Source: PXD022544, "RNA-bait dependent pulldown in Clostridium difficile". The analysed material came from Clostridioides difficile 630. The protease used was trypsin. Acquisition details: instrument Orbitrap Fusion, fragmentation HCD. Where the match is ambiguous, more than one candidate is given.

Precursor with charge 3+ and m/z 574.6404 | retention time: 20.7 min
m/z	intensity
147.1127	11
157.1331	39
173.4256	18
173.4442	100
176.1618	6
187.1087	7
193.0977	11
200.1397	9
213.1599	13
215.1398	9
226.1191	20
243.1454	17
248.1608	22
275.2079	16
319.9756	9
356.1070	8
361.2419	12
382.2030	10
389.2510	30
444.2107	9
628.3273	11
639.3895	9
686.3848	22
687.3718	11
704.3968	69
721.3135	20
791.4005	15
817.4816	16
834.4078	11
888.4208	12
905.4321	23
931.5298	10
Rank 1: ALKEEGYNIESVNKK, probability 99%
PTMs: none
Formula: C75H124N20O26
Monoisotopic mass: 1720.8996 Da
Matched intensity: 53%
Cleavages seen: 7 of 14
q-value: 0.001
Neutral mass: 1720.899 Da
Order not shown by the fragments: A1-G6, E10-V12
Fragment matches:
147.1127	y_1
157.1331	a_2
187.1087	internal SV
243.1454	internal NK
275.2079	y_2
389.2510	y_3
444.2107	b_8-H2O++
628.3273	b_6
686.3848	y_6-H2O
687.3718	y_6-NH3
704.3968	y_6
791.4005	b_7
817.4816	y_7
888.4208	b_8-NH3
905.4321	b_8
931.5298	y_8